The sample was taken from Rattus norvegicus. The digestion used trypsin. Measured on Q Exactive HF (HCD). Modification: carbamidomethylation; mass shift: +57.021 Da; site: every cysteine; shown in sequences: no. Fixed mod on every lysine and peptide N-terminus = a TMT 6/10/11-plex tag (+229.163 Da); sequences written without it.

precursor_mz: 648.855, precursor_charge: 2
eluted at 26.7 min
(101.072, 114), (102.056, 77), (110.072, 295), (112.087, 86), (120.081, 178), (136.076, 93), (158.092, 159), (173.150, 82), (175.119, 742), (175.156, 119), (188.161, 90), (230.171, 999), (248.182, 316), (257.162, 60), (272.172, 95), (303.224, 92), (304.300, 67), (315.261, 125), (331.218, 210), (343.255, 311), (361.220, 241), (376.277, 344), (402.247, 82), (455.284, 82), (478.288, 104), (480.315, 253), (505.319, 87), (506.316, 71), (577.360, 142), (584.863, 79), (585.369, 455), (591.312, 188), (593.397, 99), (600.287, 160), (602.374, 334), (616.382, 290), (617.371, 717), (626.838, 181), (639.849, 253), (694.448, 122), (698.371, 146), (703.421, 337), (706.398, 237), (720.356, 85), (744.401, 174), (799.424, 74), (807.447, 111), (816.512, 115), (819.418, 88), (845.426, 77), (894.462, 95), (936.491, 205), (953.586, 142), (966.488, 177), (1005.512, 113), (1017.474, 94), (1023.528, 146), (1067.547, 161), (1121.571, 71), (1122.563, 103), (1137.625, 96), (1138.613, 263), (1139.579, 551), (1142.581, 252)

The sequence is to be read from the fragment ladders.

At charge 2+, a precursor m/z of 648.855 gives a neutral mass of 1295.695 Da.

Stepping through the y ions from the C-terminus, beginning from water plus a proton (19.018):
y1 175.119: +156.101 = R
y3 361.220: +186.101 = possibly S + V
y5 591.312: +230.092 = possibly E + T, or M + V
y6 720.356: +129.044 = E
y7 819.418: +99.062 = V
y8 966.488: +147.070 = F
From: last y ion; to: whole peptide (MH+); difference: 330.21 = T with the terminal +229.16

Reading the b ions from the N-terminus, with a proton (1.007) as the start:
b1 331.218: +330.211 = T with the terminal +229.16
b2 478.288: +147.070 = F
b3 577.360: +99.072 = V
b4 706.398: +129.038 = E
b5 807.447: +101.049 = T
b6 936.491: +129.044 = E
b7 1023.528: +87.037 = S
How far from the last b ion to MH+ minus water? 255.16 = possibly R + V

b 1023.528 plus y 175.119 differs from the neutral mass plus two protons by 99.06 = V

The matching peptide is TFVETESVR; 1295.692 Da is its calculated mass.

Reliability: 99%
Ion assignments: 102.056 is immonium E, 112.087 is immonium R-17, 120.081 is immonium F, 158.092 is y1-17, 175.119 is y1, 230.171 is tag ion, 257.162 is y2-17, 303.224 is a1, 331.218 is b1, 361.220 is y3, 478.288 is b2, 577.360 is b3, 591.312 is y5, 639.849 is parent-18^2, 706.398 is b4, 720.356 is y6, 807.447 is b5, 819.418 is y7, 936.491 is b6, 966.488 is y8, 1005.512 is b7-18, 1023.528 is b7